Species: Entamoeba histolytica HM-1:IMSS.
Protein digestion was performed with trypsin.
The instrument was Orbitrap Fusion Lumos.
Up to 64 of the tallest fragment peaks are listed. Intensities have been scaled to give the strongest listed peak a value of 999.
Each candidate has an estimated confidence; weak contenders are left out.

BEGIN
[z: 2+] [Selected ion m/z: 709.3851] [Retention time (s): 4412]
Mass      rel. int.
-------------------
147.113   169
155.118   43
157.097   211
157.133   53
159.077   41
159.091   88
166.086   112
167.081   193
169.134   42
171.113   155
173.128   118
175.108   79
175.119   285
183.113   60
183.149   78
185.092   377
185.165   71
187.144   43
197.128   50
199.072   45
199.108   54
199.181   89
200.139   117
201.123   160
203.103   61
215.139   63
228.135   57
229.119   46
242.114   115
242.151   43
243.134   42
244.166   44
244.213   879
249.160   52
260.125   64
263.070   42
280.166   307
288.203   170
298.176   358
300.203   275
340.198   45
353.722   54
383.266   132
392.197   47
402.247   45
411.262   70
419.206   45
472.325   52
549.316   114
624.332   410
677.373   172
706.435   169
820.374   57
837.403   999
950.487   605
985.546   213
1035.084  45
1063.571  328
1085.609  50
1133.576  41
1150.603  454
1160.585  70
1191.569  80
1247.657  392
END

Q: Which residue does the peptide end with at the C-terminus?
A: R, arginine.

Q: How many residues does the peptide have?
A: Length: 12 residues.

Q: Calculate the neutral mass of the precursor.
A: (m/z − 1.00728) × 2 = 1416.756 Da.

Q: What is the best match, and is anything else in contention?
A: AVPSLIC(+57.02)QFNLR
Reliability: almost certain

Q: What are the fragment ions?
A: PS-CO internal = 157.097 | PS-H2O internal = 167.081 | VP-CO internal = 169.134 | b2 = 171.113 | SL-CO internal = 173.128 | y1 = 175.119 | SL-H2O internal = 183.113 | PS internal = 185.092 | VP internal = 197.128 | NL-CO internal = 200.139 | SL internal = 201.123 | NL internal = 228.135 | PSL-H2O internal = 280.166 | y2 = 288.203 | PSL internal = 298.176 | y3 = 402.247 | PSLI internal = 411.262 | y6++ = 419.206 | y4 = 549.316 | y10++ = 624.332 | y5 = 677.373 | y6-NH3 = 820.374 | y6 = 837.403 | y7 = 950.487 | y8 = 1063.571 | y9-NH3 = 1133.576 | y9 = 1150.603 | y10 = 1247.657